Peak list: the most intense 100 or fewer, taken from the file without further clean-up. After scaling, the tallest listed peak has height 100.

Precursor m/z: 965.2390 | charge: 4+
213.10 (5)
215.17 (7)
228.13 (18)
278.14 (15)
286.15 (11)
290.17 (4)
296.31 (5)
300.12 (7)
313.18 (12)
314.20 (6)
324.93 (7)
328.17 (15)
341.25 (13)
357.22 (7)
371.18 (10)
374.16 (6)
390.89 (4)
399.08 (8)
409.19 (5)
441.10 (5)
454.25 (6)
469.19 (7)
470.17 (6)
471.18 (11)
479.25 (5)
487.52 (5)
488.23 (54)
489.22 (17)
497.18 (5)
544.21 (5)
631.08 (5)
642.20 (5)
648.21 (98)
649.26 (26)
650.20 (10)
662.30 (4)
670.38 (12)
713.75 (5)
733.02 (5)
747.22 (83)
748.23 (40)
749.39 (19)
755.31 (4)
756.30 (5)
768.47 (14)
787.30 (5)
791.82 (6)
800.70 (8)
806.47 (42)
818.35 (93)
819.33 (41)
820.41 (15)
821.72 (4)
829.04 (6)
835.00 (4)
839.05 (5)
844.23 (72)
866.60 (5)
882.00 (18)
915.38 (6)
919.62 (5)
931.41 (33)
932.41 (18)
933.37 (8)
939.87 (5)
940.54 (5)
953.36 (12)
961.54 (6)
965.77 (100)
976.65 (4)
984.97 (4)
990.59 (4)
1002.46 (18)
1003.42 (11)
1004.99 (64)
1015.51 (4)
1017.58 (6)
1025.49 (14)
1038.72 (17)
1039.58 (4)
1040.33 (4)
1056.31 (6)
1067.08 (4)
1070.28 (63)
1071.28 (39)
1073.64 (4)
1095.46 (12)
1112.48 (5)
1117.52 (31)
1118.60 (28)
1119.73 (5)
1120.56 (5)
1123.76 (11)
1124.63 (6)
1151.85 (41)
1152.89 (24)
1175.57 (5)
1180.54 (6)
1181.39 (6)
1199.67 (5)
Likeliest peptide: GLGLGVYDIHSPRVPSTEEMYNIIVDALAVC[+57.0215]PTDR, probability 99%
Modifications: carbamidomethylation on C31 | Elemental formula: C169H269N45O54S2 | Precursor error: +3.7 ppm | Share of listed intensity explained: 54% | Bonds covered: 18 of 34 | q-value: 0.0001 | Protein's organism: Bacillus subtilis | Stretches of unproven order: G1-G3, G5-V6, Y7-H10, P12-E18, I23-V25, P32-T33, D34-R35
Ion assignments: 228.13 -> b3; 290.17 -> y2; 313.18 -> a4; 341.25 -> b4; 471.18 -> y4-NH3; 479.25 -> b6-H2O; 488.23 -> y4; 489.22 -> y4+i; 497.18 -> b6; 648.21 -> y5; 649.26 -> y5+i; 747.22 -> y6; 748.23 -> y6+i; 806.47 -> b22³⁺; 818.35 -> y7; 819.33 -> y7+i; 931.41 -> y8; 932.41 -> y8+i; 990.59 -> y17²⁺; 1002.46 -> y9; 1003.42 -> y9+i; 1004.99 -> b19²⁺; 1025.49 -> b10; 1070.28 -> b20²⁺; 1112.48 -> b11; 1117.52 -> y10; 1151.85 -> b21²⁺

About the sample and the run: The sample comes from Bacillus subtilis subsp. subtilis NCIB 3610 = ATCC 6051 = DSM 10. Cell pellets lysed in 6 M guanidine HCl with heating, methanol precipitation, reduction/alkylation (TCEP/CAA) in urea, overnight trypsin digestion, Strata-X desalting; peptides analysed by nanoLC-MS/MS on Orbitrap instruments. The enzyme used for digestion was trypsin. These are HCD spectra. Expect fragment mass errors of up to 0.5 m/z.